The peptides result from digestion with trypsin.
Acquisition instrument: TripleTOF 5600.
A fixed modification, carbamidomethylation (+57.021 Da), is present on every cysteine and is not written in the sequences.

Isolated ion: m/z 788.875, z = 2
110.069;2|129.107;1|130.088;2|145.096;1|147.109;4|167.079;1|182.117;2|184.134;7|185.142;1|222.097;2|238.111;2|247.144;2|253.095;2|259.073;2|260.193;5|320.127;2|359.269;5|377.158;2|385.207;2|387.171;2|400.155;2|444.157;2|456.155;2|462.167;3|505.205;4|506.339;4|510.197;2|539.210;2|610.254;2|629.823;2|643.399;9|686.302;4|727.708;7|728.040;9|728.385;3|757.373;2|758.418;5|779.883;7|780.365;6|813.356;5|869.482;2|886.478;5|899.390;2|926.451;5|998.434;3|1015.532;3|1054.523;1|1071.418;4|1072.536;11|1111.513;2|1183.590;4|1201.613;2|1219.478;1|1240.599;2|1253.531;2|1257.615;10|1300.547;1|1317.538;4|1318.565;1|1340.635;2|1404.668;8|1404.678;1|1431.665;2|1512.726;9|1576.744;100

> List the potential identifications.
ATM(+15.99)GQGEQDHFVLK
Certainty: 99%

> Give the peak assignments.
110.069 imm. H, 130.088 y1-NH3, 145.096 a2, 260.193 y2, 320.127 b3, 359.269 y3, 505.205 b5, 506.339 y4, 510.197 int. EQDH, 643.399 y5, 758.418 y6, 779.883 parent-H2O++, 780.365 parent-NH3++, 886.478 y7, 1015.532 y8, 1054.523 y9-H2O, 1071.418 b10, 1072.536 y9, 1183.590 y10-NH3, 1240.599 y11-NH3, 1257.615 y11, 1300.547 b12-NH3, 1317.538 b12, 1404.668 y12, 1576.744 parent